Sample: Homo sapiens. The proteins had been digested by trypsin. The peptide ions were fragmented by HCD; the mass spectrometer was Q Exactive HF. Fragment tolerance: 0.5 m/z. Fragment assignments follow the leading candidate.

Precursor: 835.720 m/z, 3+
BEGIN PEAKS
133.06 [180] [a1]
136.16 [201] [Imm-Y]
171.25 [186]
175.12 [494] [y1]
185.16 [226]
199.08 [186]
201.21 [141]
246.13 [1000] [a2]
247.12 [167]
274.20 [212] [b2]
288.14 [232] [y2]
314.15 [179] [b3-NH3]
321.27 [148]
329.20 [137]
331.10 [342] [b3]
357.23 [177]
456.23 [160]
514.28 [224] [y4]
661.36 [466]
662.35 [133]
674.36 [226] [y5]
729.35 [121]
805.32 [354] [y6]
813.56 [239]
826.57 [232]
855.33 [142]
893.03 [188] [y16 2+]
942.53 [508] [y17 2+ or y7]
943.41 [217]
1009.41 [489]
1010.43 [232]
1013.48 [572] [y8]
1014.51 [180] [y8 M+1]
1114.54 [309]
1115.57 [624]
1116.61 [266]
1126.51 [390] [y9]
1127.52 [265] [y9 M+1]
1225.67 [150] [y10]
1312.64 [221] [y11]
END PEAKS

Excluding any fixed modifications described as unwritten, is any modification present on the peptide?
Affirmative: carbamidomethylation on C1, carbamidomethylation on C12 and carbamidomethylation on C19.

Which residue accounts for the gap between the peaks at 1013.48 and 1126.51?
The gap amounts to 113.03; the matching residue is leucine or isoleucine (L/I) at residue mass 113.08.

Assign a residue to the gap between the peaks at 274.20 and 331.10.
That is a gap of 56.90, so it matches glycine (G) (residue mass 57.02).

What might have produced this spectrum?
C(cam)IGAGYVGGPTC(cam)SVIAHMC(cam)PEIR (prob. 99%)

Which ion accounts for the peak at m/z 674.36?
The ion y5 accounts for m/z 674.36: the last 5 residues (CPEIR), charge 1+.

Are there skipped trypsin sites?
None were missed.

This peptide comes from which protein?
UDP-glucose 6-dehydrogenase (UGDH, O60701), residues 9 to 31.

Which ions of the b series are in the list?
b2 and b3.